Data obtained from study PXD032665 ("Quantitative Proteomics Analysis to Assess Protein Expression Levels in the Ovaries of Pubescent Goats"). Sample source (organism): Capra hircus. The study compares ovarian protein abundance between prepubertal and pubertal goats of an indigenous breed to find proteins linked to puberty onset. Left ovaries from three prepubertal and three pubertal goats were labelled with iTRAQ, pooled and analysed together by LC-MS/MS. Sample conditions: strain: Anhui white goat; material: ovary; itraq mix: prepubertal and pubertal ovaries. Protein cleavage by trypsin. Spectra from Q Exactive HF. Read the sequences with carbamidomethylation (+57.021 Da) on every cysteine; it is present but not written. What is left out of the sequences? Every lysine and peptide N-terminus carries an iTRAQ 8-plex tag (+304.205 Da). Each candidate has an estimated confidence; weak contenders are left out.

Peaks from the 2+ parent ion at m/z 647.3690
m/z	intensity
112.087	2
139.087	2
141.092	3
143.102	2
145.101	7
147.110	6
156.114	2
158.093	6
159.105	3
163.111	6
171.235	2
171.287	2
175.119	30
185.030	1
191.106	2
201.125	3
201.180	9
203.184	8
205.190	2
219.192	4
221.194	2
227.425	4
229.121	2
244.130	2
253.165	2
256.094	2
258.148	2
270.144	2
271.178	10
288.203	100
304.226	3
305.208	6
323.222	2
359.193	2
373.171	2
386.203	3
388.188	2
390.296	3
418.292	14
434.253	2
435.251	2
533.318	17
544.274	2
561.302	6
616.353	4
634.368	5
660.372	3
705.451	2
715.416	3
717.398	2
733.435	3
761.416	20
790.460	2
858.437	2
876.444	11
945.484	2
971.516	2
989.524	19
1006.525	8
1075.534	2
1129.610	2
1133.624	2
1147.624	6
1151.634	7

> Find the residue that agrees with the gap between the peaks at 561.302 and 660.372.
A gap of 99.070 fits valine (V), residue mass 99.068.

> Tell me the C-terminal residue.
Arginine, i.e. R.

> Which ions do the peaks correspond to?
175.119  y(1) +R
288.203  y(2) +I
561.302  y(5) +GTD
660.372  y(6) +V
761.416  y(7) +T
876.444  y(8) +D
418.292  b(1) +I
533.318  b(2) +D
634.368  b(3) +T
733.435  b(4) +V
790.460  b(5) +G
1006.525  b(7) +TD
158.093  y(1)-NH3
271.178  y(2)-NH3
386.203  y(3)-NH3
244.130  y(4)-NH3^2+
544.274  y(5)-NH3
858.437  y(8)-H2O
616.353  b(3)-H2O
715.416  b(4)-H2O
390.296  a(1)
201.125  TV internal
229.121  DI internal
359.193  TVGT internal
373.171  DTVG internal
112.087  immonium R-NH3

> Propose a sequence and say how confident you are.
IDTVGTDIR
Confidence in the match: 99%

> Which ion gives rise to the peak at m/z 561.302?
The peak at m/z 561.302 is y(5): the last 5 residues (GTDIR), charge 1+.